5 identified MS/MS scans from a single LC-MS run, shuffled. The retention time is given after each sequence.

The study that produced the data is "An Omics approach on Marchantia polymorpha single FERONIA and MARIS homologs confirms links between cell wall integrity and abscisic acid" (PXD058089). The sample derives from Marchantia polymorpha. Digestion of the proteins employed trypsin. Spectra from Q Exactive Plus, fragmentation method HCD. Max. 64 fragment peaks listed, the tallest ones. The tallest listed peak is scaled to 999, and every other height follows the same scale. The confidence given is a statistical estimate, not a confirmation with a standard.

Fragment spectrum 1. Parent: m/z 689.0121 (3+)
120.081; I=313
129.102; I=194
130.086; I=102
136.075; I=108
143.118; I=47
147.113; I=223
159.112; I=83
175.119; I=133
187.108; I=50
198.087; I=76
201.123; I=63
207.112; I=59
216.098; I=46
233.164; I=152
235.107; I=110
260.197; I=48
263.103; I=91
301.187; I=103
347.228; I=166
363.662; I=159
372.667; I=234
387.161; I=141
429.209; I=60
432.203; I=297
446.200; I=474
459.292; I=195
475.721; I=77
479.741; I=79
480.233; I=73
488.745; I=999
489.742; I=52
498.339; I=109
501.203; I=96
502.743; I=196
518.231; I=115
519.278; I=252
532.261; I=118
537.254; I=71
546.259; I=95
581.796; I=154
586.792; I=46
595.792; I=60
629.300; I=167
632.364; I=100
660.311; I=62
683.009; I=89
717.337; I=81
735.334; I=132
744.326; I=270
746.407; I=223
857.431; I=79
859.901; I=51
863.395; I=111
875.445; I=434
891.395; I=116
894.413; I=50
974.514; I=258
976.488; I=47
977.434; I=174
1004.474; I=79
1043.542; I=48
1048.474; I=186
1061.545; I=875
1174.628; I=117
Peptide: RDDGGKDFISVENIGDSIK
ID confidence: 0.99
Peak assignments:
120.081; I=313 "immonium F"
129.102; I=194 "y1-H2O"
130.086; I=102 "y1-NH3"
136.075; I=108 "n/a"
143.118; I=47 "n/a"
147.113; I=223 "y1"
159.112; I=83 "int. SV-CO"
175.119; I=133 "n/a"
187.108; I=50 "int. SV"
198.087; I=76 "n/a"
201.123; I=63 "int. IS"
207.112; I=59 "n/a"
216.098; I=46 "n/a"
233.164; I=152 "n/a"
235.107; I=110 "int. DF-CO"
260.197; I=48 "y2"
263.103; I=91 "int. DF"
301.187; I=103 "n/a"
347.228; I=166 "y3"
363.662; I=159 "b7-H2O(2+)"
372.667; I=234 "b7(2+)"
387.161; I=141 "b3"
429.209; I=60 "n/a"
432.203; I=297 "n/a"
446.200; I=474 "b8(2+)"
459.292; I=195 "n/a"
475.721; I=77 "n/a"
479.741; I=79 "n/a"
480.233; I=73 "n/a"
488.745; I=999 "n/a"
489.742; I=52 "n/a"
498.339; I=109 "n/a"
501.203; I=96 "b5"
502.743; I=196 "b9(2+)"
518.231; I=115 "n/a"
519.278; I=252 "y5"
532.261; I=118 "n/a"
537.254; I=71 "b10-H2O(2+)"
546.259; I=95 "b10(2+)"
581.796; I=154 "n/a"
586.792; I=46 "b11-H2O(2+)"
595.792; I=60 "b11(2+)"
629.300; I=167 "b6"
632.364; I=100 "y6"
660.311; I=62 "b12(2+)"
683.009; I=89 "parent-H2O(3+)"
717.337; I=81 "b13(2+)"
735.334; I=132 "n/a"
744.326; I=270 "b7"
746.407; I=223 "y7"
857.431; I=79 "y8-H2O"
859.901; I=51 "b16(2+)"
863.395; I=111 "a8"
875.445; I=434 "y8"
891.395; I=116 "b8"
894.413; I=50 "b17-H2O(2+)"
974.514; I=258 "y9"
976.488; I=47 "a9"
977.434; I=174 "n/a"
1004.474; I=79 "b9"
1043.542; I=48 "y10-H2O"
1048.474; I=186 "n/a"
1061.545; I=875 "y10"
1174.628; I=117 "y11"
tR = 75.2 min

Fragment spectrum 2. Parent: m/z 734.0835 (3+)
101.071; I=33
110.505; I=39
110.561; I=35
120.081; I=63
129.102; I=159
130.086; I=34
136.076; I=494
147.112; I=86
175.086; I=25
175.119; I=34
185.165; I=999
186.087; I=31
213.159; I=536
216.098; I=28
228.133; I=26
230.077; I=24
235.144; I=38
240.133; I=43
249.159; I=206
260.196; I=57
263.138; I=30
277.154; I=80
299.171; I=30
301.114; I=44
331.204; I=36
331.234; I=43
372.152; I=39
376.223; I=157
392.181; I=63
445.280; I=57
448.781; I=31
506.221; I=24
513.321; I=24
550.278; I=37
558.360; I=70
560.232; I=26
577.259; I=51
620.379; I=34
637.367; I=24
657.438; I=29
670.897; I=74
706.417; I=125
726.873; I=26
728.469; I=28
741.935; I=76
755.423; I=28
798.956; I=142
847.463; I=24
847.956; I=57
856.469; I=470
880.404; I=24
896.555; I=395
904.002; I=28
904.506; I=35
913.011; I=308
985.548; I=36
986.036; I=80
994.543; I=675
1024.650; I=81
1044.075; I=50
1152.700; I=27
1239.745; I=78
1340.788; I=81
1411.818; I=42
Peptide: LVYLDNAATSQKPAAVLNALK
ID confidence: 0.99
Peak assignments:
101.071; I=33 "immonium Q"
110.505; I=39 "n/a"
110.561; I=35 "n/a"
120.081; I=63 "n/a"
129.102; I=159 "y1-H2O"
130.086; I=34 "y1-NH3"
136.076; I=494 "immonium Y"
147.112; I=86 "y1"
175.086; I=25 "n/a"
175.119; I=34 "n/a"
185.165; I=999 "a2"
186.087; I=31 "int. NA"
213.159; I=536 "b2"
216.098; I=28 "int. SQ"
228.133; I=26 "int. LN"
230.077; I=24 "int. DN"
235.144; I=38 "int. VY-CO"
240.133; I=43 "int. PAA"
249.159; I=206 "int. YL-CO"
260.196; I=57 "y2"
263.138; I=30 "int. VY"
277.154; I=80 "int. YL"
299.171; I=30 "int. LNA"
301.114; I=44 "int. DNA"
331.204; I=36 "n/a"
331.234; I=43 "y3"
372.152; I=39 "int. DNAA"
376.223; I=157 "b3"
392.181; I=63 "int. YLD"
445.280; I=57 "y4"
448.781; I=31 "y9(2+)"
506.221; I=24 "int. YLDN"
513.321; I=24 "n/a"
550.278; I=37 "n/a"
558.360; I=70 "y5"
560.232; I=26 "n/a"
577.259; I=51 "n/a"
620.379; I=34 "y12(2+)"
637.367; I=24 "n/a"
657.438; I=29 "n/a"
670.897; I=74 "y13(2+)"
706.417; I=125 "y14(2+)"
726.873; I=26 "n/a"
728.469; I=28 "y7"
741.935; I=76 "y15(2+)"
755.423; I=28 "n/a"
798.956; I=142 "y16(2+)"
847.463; I=24 "y17-H2O(2+)"
847.956; I=57 "y17-NH3(2+)"
856.469; I=470 "y17(2+)"
880.404; I=24 "n/a"
896.555; I=395 "y9"
904.002; I=28 "y18-H2O(2+)"
904.506; I=35 "y18-NH3(2+)"
913.011; I=308 "y18(2+)"
985.548; I=36 "n/a"
986.036; I=80 "y19-NH3(2+)"
994.543; I=675 "y19(2+)"
1024.650; I=81 "y10"
1044.075; I=50 "y20(2+)"
1152.700; I=27 "y11"
1239.745; I=78 "y12"
1340.788; I=81 "y13"
1411.818; I=42 "y14"
tR = 81.4 min

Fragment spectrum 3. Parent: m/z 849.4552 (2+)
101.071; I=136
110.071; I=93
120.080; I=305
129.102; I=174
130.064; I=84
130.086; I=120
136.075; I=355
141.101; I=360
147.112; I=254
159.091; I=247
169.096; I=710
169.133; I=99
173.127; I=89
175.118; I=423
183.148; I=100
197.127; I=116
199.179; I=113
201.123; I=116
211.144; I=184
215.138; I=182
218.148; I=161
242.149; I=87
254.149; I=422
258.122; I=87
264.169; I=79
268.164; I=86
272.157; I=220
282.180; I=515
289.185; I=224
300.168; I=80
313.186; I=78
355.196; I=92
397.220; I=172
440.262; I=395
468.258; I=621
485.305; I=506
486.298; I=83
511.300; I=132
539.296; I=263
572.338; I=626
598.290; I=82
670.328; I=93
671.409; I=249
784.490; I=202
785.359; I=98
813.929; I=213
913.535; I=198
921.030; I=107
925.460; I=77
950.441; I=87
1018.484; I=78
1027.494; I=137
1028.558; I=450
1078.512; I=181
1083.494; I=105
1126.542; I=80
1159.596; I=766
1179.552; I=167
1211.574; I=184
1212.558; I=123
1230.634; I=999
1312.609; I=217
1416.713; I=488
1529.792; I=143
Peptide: APLWAMDELVSPVAAK
ID confidence: 0.90
Peak assignments:
101.071; I=136 "n/a"
110.071; I=93 "n/a"
120.080; I=305 "n/a"
129.102; I=174 "y1-H2O"
130.064; I=84 "n/a"
130.086; I=120 "y1-NH3"
136.075; I=355 "n/a"
141.101; I=360 "a2"
147.112; I=254 "y1"
159.091; I=247 "immonium W"
169.096; I=710 "b2"
169.133; I=99 "int. PV-CO"
173.127; I=89 "n/a"
175.118; I=423 "n/a"
183.148; I=100 "int. PL-CO"
197.127; I=116 "int. PV"
199.179; I=113 "n/a"
201.123; I=116 "y2-NH3"
211.144; I=184 "int. PL"
215.138; I=182 "n/a"
218.148; I=161 "y2"
242.149; I=87 "int. VAA"
254.149; I=422 "n/a"
258.122; I=87 "int. WA"
264.169; I=79 "b3-H2O"
268.164; I=86 "int. PVA"
272.157; I=220 "y3-NH3"
282.180; I=515 "b3"
289.185; I=224 "y3"
300.168; I=80 "int. LW"
313.186; I=78 "n/a"
355.196; I=92 "int. SPVA"
397.220; I=172 "int. PLW"
440.262; I=395 "a4"
468.258; I=621 "b4"
485.305; I=506 "y5"
486.298; I=83 "n/a"
511.300; I=132 "a5"
539.296; I=263 "b5"
572.338; I=626 "y6"
598.290; I=82 "n/a"
670.328; I=93 "b6"
671.409; I=249 "y7"
784.490; I=202 "y8"
785.359; I=98 "b7"
813.929; I=213 "y15(2+)"
913.535; I=198 "y9"
921.030; I=107 "n/a"
925.460; I=77 "n/a"
950.441; I=87 "n/a"
1018.484; I=78 "n/a"
1027.494; I=137 "b9"
1028.558; I=450 "y10"
1078.512; I=181 "n/a"
1083.494; I=105 "n/a"
1126.542; I=80 "n/a"
1159.596; I=766 "y11"
1179.552; I=167 "n/a"
1211.574; I=184 "n/a"
1212.558; I=123 "n/a"
1230.634; I=999 "y12"
1312.609; I=217 "n/a"
1416.713; I=488 "y13"
1529.792; I=143 "y14"
tR = 89.8 min

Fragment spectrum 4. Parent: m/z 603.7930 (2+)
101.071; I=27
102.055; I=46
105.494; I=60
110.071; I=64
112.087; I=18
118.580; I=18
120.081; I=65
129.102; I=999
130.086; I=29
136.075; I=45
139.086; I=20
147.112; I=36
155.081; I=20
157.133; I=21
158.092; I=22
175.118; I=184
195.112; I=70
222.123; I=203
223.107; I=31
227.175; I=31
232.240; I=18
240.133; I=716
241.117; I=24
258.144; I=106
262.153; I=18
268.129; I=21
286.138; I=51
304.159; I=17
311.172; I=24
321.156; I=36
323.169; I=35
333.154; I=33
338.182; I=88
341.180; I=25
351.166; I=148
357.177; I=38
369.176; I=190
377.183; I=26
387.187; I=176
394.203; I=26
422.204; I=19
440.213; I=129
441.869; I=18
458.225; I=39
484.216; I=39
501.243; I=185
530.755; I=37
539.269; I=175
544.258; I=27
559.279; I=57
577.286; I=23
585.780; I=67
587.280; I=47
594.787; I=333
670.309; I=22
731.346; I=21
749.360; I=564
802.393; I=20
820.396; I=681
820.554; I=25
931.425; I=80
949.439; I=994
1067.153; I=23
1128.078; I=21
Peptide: EKEAFTYYR
ID confidence: 0.99
Peak assignments:
101.071; I=27 "n/a"
102.055; I=46 "a1"
105.494; I=60 "n/a"
110.071; I=64 "n/a"
112.087; I=18 "immonium R-NH3"
118.580; I=18 "n/a"
120.081; I=65 "immonium F"
129.102; I=999 "n/a"
130.086; I=29 "n/a"
136.075; I=45 "immonium Y"
139.086; I=20 "n/a"
147.112; I=36 "n/a"
155.081; I=20 "n/a"
157.133; I=21 "n/a"
158.092; I=22 "y1-NH3"
175.118; I=184 "y1"
195.112; I=70 "n/a"
222.123; I=203 "n/a"
223.107; I=31 "n/a"
227.175; I=31 "n/a"
232.240; I=18 "n/a"
240.133; I=716 "b2-H2O"
241.117; I=24 "b2-NH3"
258.144; I=106 "b2"
262.153; I=18 "n/a"
268.129; I=21 "n/a"
286.138; I=51 "n/a"
304.159; I=17 "n/a"
311.172; I=24 "n/a"
321.156; I=36 "y2-NH3"
323.169; I=35 "n/a"
333.154; I=33 "n/a"
338.182; I=88 "y2"
341.180; I=25 "n/a"
351.166; I=148 "n/a"
357.177; I=38 "n/a"
369.176; I=190 "b3-H2O"
377.183; I=26 "n/a"
387.187; I=176 "b3"
394.203; I=26 "n/a"
422.204; I=19 "n/a"
440.213; I=129 "b4-H2O"
441.869; I=18 "n/a"
458.225; I=39 "b4"
484.216; I=39 "y3-NH3"
501.243; I=185 "y3"
530.755; I=37 "y8-NH3(2+)"
539.269; I=175 "y8(2+)"
544.258; I=27 "n/a"
559.279; I=57 "n/a"
577.286; I=23 "n/a"
585.780; I=67 "n/a"
587.280; I=47 "b5-H2O"
594.787; I=333 "parent-H2O(2+)"
670.309; I=22 "n/a"
731.346; I=21 "y5-H2O"
749.360; I=564 "y5"
802.393; I=20 "y6-H2O"
820.396; I=681 "y6"
820.554; I=25 "n/a"
931.425; I=80 "y7-H2O"
949.439; I=994 "y7"
1067.153; I=23 "n/a"
1128.078; I=21 "n/a"
tR = 39.1 min

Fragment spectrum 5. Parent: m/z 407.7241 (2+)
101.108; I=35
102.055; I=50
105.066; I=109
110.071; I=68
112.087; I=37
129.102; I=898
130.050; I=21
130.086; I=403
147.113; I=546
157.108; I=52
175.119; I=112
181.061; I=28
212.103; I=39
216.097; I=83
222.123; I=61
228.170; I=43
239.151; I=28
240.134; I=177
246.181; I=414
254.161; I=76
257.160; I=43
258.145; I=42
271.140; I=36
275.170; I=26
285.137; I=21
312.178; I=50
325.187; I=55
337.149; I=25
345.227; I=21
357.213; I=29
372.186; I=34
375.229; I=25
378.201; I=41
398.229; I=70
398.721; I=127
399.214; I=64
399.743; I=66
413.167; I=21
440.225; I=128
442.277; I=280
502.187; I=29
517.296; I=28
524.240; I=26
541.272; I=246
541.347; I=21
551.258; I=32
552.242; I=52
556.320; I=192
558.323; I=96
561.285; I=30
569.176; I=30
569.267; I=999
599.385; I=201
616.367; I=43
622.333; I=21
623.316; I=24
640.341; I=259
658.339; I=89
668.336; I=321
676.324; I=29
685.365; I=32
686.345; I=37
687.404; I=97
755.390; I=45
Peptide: RPGEEVK
ID confidence: 0.99
Peak assignments:
101.108; I=35 "immonium K"
102.055; I=50 "immonium E"
105.066; I=109 "n/a"
110.071; I=68 "n/a"
112.087; I=37 "immonium R-NH3"
129.102; I=898 "y1-H2O"
130.050; I=21 "n/a"
130.086; I=403 "y1-NH3"
147.113; I=546 "y1"
157.108; I=52 "n/a"
175.119; I=112 "n/a"
181.061; I=28 "n/a"
212.103; I=39 "b4-NH3(2+)"
216.097; I=83 "n/a"
222.123; I=61 "n/a"
228.170; I=43 "y2-H2O"
239.151; I=28 "n/a"
240.134; I=177 "n/a"
246.181; I=414 "y2"
254.161; I=76 "b2"
257.160; I=43 "n/a"
258.145; I=42 "n/a"
271.140; I=36 "n/a"
275.170; I=26 "n/a"
285.137; I=21 "b5(2+)"
312.178; I=50 "n/a"
325.187; I=55 "n/a"
337.149; I=25 "n/a"
345.227; I=21 "n/a"
357.213; I=29 "y3-H2O"
372.186; I=34 "n/a"
375.229; I=25 "n/a"
378.201; I=41 "n/a"
398.229; I=70 "n/a"
398.721; I=127 "parent-H2O(2+)"
399.214; I=64 "parent-NH3(2+)"
399.743; I=66 "n/a"
413.167; I=21 "int. PGEE"
440.225; I=128 "b4"
442.277; I=280 "n/a"
502.187; I=29 "n/a"
517.296; I=28 "n/a"
524.240; I=26 "n/a"
541.272; I=246 "a5"
541.347; I=21 "n/a"
551.258; I=32 "b5-H2O"
552.242; I=52 "b5-NH3"
556.320; I=192 "n/a"
558.323; I=96 "n/a"
561.285; I=30 "y5"
569.176; I=30 "n/a"
569.267; I=999 "b5"
599.385; I=201 "n/a"
616.367; I=43 "n/a"
622.333; I=21 "n/a"
623.316; I=24 "n/a"
640.341; I=259 "a6"
658.339; I=89 "y6"
668.336; I=321 "b6"
676.324; I=29 "n/a"
685.365; I=32 "n/a"
686.345; I=37 "n/a"
687.404; I=97 "n/a"
755.390; I=45 "n/a"
tR = 1.8 min